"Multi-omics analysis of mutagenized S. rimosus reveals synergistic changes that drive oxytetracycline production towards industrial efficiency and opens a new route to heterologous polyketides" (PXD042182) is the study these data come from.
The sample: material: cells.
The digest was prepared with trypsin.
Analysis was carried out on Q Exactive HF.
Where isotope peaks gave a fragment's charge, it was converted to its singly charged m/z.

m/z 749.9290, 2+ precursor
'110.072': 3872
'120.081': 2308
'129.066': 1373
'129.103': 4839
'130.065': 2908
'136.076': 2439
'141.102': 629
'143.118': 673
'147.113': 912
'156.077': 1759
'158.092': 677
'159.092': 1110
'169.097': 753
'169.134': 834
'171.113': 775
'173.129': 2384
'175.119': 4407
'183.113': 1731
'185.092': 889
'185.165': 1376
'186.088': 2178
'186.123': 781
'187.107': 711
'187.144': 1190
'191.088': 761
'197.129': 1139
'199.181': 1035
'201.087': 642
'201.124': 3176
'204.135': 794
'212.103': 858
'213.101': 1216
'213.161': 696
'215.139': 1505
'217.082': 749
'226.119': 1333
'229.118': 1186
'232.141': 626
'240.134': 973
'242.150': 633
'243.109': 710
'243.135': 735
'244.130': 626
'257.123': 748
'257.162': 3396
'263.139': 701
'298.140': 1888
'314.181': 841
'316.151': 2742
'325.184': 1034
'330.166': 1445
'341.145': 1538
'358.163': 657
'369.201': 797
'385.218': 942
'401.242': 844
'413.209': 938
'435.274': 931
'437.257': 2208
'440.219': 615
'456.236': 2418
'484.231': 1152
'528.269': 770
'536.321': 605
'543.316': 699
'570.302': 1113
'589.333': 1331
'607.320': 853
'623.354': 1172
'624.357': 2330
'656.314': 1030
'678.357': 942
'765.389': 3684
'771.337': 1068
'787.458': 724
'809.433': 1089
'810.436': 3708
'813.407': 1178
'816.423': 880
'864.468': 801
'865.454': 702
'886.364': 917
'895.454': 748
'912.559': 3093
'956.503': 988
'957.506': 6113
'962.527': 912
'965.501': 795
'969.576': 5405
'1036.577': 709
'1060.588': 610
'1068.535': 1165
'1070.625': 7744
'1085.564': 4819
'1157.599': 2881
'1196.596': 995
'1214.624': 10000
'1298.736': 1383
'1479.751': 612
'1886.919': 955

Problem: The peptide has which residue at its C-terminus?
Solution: R, that is, arginine.

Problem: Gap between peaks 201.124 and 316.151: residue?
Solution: The two peaks differ by 115.027; this matches aspartate (D), residue mass 115.027.

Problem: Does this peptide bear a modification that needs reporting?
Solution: No modifications to list.

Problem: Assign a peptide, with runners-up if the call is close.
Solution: {"VTDITGPLITELAR": 0.99}

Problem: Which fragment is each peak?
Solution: 158.092: y1-NH3 | 173.129: a2 | 175.119: y1 | 183.113: b2-H2O | 201.124: b2 | 298.140: b3-H2O | 316.151: b3 | 330.166: int TDI | 589.333: y5 | 912.559: y8 | 969.576: y9 | 1070.625: y10 | 1298.736: y12

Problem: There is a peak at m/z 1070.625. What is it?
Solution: The ion observed at m/z 1070.625 is y10. It represents the last 10 residues (TGPLITELAR), charge 1+.

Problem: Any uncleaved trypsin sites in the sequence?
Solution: None were missed.

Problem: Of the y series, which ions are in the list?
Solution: y1, y5, y8, y9, y10 and y12.